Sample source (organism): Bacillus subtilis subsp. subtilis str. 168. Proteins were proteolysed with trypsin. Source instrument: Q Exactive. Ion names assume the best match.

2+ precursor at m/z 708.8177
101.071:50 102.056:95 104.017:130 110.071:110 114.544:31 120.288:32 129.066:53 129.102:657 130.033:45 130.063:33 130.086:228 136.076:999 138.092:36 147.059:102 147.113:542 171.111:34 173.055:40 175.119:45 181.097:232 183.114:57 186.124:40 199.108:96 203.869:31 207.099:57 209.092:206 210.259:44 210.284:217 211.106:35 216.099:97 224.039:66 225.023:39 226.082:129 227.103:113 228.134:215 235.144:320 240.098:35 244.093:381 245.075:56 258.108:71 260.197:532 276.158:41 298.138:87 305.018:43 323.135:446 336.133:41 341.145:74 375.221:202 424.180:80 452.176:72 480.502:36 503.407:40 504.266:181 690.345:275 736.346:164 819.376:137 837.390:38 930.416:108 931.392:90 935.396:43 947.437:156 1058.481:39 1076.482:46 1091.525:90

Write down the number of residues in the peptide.
A total of 11 residues.

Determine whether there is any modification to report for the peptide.
None.

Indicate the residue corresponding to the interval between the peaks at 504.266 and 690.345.
Measured gap 186.079 versus residue mass 186.079: a match to tryptophan (W).

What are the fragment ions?
147.113 (y1 +K); 260.197 (y2 +L); 375.221 (y3 +D); 504.266 (y4 +E); 690.345 (y5 +W); 819.376 (y6 +E); 947.437 (y7 +Q); 1076.482 (y8 +E); 227.103 (b2 +EP); 341.145 (b3 +N); 129.102 (y1-H2O); 130.086 (y1-NH3); 930.416 (y7-NH3); 1058.481 (y8-H2O); 209.092 (b2-H2O); 323.135 (b3-H2O); 452.176 (b4-H2O); 102.056 (a1); 199.108 (a2); 216.099 (internal NE-CO); 226.082 (internal NE-H2O); 240.098 (internal EQ-H2O); 244.093 (internal NE); 245.075 (internal ED); 258.108 (internal EQ); 101.071 (immonium Q)

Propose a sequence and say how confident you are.
EPNEQEWEDLK, probability 0.99

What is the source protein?
Bifunctional purine biosynthesis protein PurH (purH, P12048), residues 394 to 404.